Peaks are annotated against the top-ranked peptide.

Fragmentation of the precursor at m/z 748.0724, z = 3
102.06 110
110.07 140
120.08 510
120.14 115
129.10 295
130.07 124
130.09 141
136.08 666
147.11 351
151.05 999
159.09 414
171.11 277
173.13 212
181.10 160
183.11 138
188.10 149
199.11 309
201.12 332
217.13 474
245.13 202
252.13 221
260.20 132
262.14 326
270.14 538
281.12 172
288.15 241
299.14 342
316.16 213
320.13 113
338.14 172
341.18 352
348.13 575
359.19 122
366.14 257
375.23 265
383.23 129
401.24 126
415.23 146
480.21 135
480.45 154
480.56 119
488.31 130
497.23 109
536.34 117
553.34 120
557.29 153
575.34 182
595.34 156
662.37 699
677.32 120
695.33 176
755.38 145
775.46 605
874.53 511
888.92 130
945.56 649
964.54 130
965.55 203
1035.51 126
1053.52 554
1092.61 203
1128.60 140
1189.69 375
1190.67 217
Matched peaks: y1 +K (147.11), y2 +D (262.14), y3 +I (375.23), y4 +L (488.31), y5 +S (575.34), y6 +S (662.37), y7 +L (775.46), y8 +V (874.53), y9 +A (945.56), y11 +PF (1189.69), y11++ (595.34), b2 +LS (201.12), b3 +S (288.15), b4 +A (359.19), b6 +PT (557.29), b11 (1053.52), y1-H2O (129.10), y1-NH3 (130.09), b2-H2O (183.11), b3-H2O (270.14), b4-H2O (341.18), b11-H2O (1035.51), a2 (173.13), int AV (171.11), int PT-H2O (181.10), int PT (199.11), int PF-CO (217.13), int PF (245.13), int PSN-H2O (281.12), int PSN (299.14), int PFA (316.16), int LSSL (401.24), int PTPSN (497.23), imm. F (120.08)
Best hit: LSSAPTPTPSNPFAVLSSLIDK, 0.99
PTMs: none | Elemental formula: C101H164N24O33 | Theoretical neutral mass: 2241.1893 Da | Precursor error: +2.7 ppm | Matched intensity: 61% | Cleavages seen: 14 of 21 | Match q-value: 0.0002 | Protein: Eukaryotic translation initiation factor 4G1, isoform B (eIF4G1, A8DZ29) | Location: 1407-1428

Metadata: Organism(s): Drosophila melanogaster. The proteins underwent trypsin digestion. Acquisition: HCD on Q Exactive.